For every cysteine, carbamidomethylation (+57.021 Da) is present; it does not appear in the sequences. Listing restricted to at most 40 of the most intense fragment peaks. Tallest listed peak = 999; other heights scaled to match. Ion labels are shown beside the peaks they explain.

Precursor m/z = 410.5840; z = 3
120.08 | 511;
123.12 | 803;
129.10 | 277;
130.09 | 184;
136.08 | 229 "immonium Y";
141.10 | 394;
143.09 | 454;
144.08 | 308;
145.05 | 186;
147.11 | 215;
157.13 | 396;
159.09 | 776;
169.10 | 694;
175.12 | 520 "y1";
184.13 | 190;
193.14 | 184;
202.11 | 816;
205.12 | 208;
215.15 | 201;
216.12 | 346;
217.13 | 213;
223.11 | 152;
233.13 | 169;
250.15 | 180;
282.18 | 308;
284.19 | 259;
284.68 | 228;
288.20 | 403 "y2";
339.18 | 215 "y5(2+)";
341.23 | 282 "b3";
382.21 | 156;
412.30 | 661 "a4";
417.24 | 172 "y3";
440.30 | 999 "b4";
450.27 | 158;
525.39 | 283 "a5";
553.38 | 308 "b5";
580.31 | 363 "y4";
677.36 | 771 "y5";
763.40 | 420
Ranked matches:
1. RLAVLPYELR	0.99
Modifications: none | Chemical formula: C57H96N16O14 | Theoretical neutral mass: 1228.7292 Da | Precursor mass error: +0.8 ppm | Backbone bonds with an ion: 7 of 9 | Protein: RNA-binding protein NOB1 (NOB1, Q9ULX3) | Position in protein: 45-54 | Observed mass: 1228.730 Da | Order taken from the database: R1-A3

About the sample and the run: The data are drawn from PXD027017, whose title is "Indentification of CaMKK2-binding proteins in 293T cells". Origin (species): Homo sapiens. Experimental condition: strain: HEK293T; material: cells; genotype: Flag empty vector; treatment: pull-down control (Flag empty vector); extract: anti-Flag immunoprecipitate. enzyme=trypsin. Spectra were recorded on Q Exactive using HCD fragmentation.